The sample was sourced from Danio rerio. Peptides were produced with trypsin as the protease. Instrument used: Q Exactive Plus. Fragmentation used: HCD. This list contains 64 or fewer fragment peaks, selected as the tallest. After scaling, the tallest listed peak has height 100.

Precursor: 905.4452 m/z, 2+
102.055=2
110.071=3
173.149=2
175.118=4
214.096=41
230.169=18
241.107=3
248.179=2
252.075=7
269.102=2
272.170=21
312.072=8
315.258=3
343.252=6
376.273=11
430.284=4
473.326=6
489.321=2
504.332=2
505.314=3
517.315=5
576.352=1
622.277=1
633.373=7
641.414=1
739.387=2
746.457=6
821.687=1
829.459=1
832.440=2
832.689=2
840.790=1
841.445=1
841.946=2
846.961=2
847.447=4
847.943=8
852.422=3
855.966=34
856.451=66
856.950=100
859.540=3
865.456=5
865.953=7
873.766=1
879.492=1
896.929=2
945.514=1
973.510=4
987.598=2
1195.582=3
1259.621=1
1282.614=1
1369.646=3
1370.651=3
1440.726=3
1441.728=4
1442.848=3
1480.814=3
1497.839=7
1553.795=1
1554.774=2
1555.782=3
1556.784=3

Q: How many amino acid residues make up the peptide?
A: Residues: 15.

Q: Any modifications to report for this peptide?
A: Yes. Reportable: a TMT 6/10/11-plex tag on the N-terminus and phosphorylation on S13.

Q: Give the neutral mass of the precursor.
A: The calculation (m/z − 1.00728) × 2 returns 1808.876 Da.

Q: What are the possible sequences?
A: (tmt)-LSSPSQGSPGMLS(ph)PR
Conf.: near certain

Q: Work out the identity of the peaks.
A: y1+ 175.12; tag ion 230.17; y2+ 272.17; a1+ 315.26; b1+ 343.25; b2+ 430.28; a3+ 489.32; b3+ 517.32; y7-H3PO4+ 739.39; b6+ 829.46; precursor-H3PO4++ 856.45; precursor-H3PO4++ iso1 856.95; precursor-NH3++ 896.93; a8+ 945.51; b8+ 973.51; y12-H3PO4+ 1195.58; y13-H3PO4+ 1282.61; y14-H3PO4+ 1369.65; y14-H3PO4+ iso1 1370.65; b13-H3PO4+ 1440.73; b13-H3PO4+ iso1 1441.73

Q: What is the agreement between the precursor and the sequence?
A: +3.5 ppm, based on a calculated m/z of 905.4420.